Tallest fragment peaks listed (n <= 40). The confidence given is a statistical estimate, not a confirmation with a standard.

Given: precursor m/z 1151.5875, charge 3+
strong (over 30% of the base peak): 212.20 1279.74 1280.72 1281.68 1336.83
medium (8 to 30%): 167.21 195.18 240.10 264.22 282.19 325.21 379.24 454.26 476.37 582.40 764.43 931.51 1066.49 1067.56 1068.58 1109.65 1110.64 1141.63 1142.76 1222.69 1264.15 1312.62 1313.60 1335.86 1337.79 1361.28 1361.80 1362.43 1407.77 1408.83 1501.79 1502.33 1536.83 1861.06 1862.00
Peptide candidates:
* ASVPPPPSPPPPTSGLLPNLEKPDSSETLNSSSR	90%
Chemical formula: C150H242N40O53; Explained intensity: 35%; Cleavages seen: 8 of 33; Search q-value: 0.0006; Protein match: Mitochondrial import receptor subunit TOM40 homolog 1 (408284, A0A7M7R299); Observed mass: 3451.741 Da
Assigned peaks: y7 (764.43), y10 (1067.56), y10+i (1068.58), b13 (1222.69), y12 (1279.74), y12+i (1280.72), y25(2+) (1312.62), y13 (1407.77), y14 (1536.83), y17 (1861.06)

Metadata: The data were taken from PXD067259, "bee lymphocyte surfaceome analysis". The sample derives from Apis mellifera. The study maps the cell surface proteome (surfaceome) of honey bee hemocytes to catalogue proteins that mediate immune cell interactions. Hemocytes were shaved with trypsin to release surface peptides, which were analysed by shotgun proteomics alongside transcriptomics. The protease used was trypsin. Run on Orbitrap Exploris 240, fragmented with HCD. Fragment m/z values are accurate only to about 0.5.